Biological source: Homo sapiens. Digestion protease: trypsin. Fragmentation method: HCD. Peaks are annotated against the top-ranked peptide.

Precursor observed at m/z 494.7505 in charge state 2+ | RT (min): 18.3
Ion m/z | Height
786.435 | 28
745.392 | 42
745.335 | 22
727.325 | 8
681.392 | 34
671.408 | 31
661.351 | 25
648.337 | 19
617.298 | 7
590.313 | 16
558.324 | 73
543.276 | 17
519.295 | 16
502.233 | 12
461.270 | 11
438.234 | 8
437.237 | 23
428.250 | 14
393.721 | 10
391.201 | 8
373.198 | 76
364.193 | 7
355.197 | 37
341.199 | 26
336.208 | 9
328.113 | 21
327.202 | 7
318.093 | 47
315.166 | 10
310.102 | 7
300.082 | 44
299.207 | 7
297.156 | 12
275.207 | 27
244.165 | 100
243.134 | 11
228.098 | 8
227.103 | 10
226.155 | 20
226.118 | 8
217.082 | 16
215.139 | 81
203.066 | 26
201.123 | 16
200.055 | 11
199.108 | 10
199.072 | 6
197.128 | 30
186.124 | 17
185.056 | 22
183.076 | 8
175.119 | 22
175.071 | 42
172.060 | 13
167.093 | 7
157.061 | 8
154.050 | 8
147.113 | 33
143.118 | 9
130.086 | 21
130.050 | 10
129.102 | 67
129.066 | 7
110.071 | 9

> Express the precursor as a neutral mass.
Mass (neutral) 987.486 Da, computed as (m/z − 1.00728) × 2.

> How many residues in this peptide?
It has 9 residues.

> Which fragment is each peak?
147.113 y1 +K, 244.165 y2 +P, 558.324 y5 +GKE, 671.408 y6 +L, 336.208 y6++, 786.435 y7 +D, 393.721 y7++, 437.237 y8++ +S, 203.066 b2 +DS, 318.093 b3 +D, 745.335 b7, 129.102 y1-H2O, 130.086 y1-NH3, 226.155 y2-H2O, 355.197 y3-H2O, 327.202 y6-H2O++, 185.056 b2-H2O, 300.082 b3-H2O, 727.325 b7-H2O, 175.071 a2, 186.124 int GK, 199.108 int EP-CO, 227.103 int EP, 297.156 int GKE-H2O, 299.207 int LGK, 315.166 int GKE, 428.250 int LGKE

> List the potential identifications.
DSDLGKEPK
How sure: firm, 99%

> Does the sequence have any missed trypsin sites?
Total missed: 1 (after K6).

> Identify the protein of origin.
Leiomodin-1 (LMOD1, P29536), residues 118 to 126.

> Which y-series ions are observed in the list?
y1, y2, y5, y6, y7 and y8.

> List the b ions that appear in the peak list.
b2, b3 and b7.